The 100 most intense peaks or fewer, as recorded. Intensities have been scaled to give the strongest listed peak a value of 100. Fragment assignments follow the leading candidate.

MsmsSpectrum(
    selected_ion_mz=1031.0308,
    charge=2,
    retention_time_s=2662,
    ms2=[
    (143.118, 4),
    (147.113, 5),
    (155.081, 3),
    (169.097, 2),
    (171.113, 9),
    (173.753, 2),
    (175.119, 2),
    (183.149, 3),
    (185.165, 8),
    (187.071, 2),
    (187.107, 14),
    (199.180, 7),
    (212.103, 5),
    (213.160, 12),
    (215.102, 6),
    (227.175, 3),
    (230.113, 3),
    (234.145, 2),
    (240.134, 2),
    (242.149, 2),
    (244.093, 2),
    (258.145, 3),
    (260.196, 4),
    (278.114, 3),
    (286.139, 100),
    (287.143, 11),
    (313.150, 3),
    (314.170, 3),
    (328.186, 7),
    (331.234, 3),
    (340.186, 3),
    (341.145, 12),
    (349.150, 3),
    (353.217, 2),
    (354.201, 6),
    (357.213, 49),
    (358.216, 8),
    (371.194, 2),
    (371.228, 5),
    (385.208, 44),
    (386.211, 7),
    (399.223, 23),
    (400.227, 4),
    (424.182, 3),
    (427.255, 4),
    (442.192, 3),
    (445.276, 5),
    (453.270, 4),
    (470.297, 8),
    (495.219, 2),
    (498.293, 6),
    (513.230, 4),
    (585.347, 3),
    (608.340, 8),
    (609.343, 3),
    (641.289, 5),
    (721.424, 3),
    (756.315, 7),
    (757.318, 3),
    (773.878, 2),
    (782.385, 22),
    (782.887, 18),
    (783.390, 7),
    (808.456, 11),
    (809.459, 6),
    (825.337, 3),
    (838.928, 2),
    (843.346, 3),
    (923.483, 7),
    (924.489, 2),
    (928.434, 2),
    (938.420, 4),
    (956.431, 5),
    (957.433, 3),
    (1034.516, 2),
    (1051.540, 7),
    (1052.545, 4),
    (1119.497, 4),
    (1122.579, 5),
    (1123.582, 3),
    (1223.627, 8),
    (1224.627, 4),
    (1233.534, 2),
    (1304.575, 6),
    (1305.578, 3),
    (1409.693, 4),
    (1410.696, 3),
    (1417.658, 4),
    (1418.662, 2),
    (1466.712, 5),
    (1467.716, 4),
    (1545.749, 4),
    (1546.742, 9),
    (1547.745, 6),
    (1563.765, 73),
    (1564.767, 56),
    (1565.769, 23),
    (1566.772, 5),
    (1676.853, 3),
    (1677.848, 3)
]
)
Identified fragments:
b(3): 286.139
y(15): 1563.765
y(15) 13C: 1564.767
a(4): 357.213
b(4): 385.208
y(15) 13C2: 1565.769
internal-ADVI: 399.223
y(15)²⁺: 782.385
y(15)²⁺ 13C: 782.887
internal-DV-CO: 187.107
internal-PGGE: 341.145
internal-VI: 213.160
b(3) 13C: 287.143
y(7): 808.456
b(2): 171.113
y(15)-NH3: 1546.742
y(5): 608.340
y(11): 1223.627
a(5): 470.297
a(4) 13C: 358.216
internal-VI-CO: 185.165
y(15)²⁺ 13C2: 783.390
b(4) 13C: 386.211
internal-DVI: 328.186
y(8): 923.483
y(9): 1051.540
b(5): 498.293
y(7) 13C: 809.459
y(15)-NH3 13C: 1547.745
internal-DV: 215.102
y(14): 1466.712
y(4): 445.276
y(10): 1122.579
y(1): 147.113
internal-PGG: 212.103
y(15) 13C3: 1566.772
y(2): 260.196
internal-ADVI 13C: 400.227
y(14) 13C: 1467.716
y(9) 13C: 1052.545
y(11) 13C: 1224.627
y(15)-H2O: 1545.749
internal-PGGETA: 513.230
y(13): 1409.693
a(2): 143.118
a(3): 258.145
internal-PG: 155.081
y(3): 331.234
internal-PGGET: 442.192
y(13) 13C: 1410.696
y(16): 1676.853
internal-YN: 278.114
y(5) 13C: 609.343
y(10) 13C: 1123.582
y(16) 13C: 1677.848
internal-YNA: 349.150
y(6): 721.424
internal-AD: 187.071
y(8) 13C: 924.489
y(15)-NH3²⁺: 773.878
y(16)²⁺: 838.928
y(9)-NH3: 1034.516
internal-QD: 244.093
Best hit: VADVIPGGETAQDSIYNALK (0.99)
Elemental formula: C90H145N23O32
Calculated monoisotopic mass: 2060.0426 Da
Backbone bonds with an ion: 17 of 19
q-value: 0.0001
Protein: Putative 2-C-methyl-D-erythritol 4-phosphate cytidylyltransferase (tarI, C7G9G5)
Protein positions: 72-91
Protein's organism: Roseburia intestinalis
Neutral mass: 2060.047 Da

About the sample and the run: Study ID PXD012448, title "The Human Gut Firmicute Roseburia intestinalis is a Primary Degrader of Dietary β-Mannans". The biological material was derived from Roseburia intestinalis L1-82. Enzymatic digestion was performed using trypsin. Instrument: Q Exactive (fragmentation by HCD).